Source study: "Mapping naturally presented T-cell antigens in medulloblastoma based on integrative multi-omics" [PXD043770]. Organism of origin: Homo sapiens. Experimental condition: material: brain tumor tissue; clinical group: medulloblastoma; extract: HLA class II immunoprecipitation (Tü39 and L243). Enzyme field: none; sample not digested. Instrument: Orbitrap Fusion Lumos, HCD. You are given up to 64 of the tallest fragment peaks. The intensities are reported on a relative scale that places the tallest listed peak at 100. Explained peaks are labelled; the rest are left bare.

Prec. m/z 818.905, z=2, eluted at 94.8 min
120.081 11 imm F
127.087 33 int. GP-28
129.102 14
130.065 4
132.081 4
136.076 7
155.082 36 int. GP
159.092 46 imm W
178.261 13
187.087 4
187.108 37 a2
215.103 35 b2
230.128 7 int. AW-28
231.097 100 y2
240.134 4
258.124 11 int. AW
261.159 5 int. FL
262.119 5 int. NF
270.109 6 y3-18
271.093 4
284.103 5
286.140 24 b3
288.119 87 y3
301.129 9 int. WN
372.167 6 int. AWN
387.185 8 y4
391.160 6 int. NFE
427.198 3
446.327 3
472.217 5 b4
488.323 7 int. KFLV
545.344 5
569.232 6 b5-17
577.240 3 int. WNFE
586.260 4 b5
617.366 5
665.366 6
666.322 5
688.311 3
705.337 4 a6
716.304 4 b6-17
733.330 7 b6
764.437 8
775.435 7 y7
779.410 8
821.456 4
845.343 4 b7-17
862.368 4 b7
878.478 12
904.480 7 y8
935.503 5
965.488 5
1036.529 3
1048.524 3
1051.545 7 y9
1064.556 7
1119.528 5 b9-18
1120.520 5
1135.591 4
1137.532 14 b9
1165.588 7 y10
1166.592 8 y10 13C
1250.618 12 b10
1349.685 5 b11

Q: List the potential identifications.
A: DVAWNFEKFLVGPD
P(correct): 0.99

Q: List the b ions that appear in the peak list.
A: b2, b3, b4, b5, b6, b7, b9, b10 and b11.

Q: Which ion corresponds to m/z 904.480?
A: The identity of the m/z 904.480 peak is y8: the last 8 residues (EKFLVGPD), charge 1+.

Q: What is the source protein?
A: Glutathione peroxidase 1 (GPX1, P07203), residues 159 to 172.